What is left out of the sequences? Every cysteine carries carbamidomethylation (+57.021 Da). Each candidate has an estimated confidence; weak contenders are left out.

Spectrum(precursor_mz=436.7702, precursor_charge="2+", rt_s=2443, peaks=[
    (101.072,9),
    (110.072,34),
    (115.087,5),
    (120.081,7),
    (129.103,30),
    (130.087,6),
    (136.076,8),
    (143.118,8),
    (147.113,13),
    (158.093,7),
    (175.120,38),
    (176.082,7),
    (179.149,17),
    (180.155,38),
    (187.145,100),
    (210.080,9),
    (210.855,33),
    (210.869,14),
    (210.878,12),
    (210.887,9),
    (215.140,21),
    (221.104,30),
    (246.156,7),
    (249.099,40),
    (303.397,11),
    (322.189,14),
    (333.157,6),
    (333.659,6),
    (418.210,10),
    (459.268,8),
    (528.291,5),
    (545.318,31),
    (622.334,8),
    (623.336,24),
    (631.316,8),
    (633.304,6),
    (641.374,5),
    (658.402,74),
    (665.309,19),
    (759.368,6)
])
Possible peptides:
1. TIINQKR 0.90
Elemental formula: C37H69N13O11; Precursor error: +2.2 ppm; Protein match: ATP synthase subunit alpha, mitochondrial (blw, P35381); Residues: 224-230; Protein's organism: Drosophila melanogaster; Termini: one end was not made by the enzyme; Residues whose order the peaks leave open: T1-I2, N4-K6
Ion assignments:
- imm Q, 101.072
- y1-NH3, 158.093
- y1, 175.120
- a2, 187.145
- b2, 215.140
- y4-NH3, 528.291
- y4, 545.318
- y5-NH3, 641.374
- y5, 658.402

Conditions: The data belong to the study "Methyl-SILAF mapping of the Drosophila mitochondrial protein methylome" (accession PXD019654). The sample material stems from Drosophila melanogaster. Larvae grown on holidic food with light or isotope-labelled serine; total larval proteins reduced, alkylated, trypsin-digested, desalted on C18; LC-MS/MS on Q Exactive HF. Digestion of the proteins employed trypsin. Acquired with HCD fragmentation.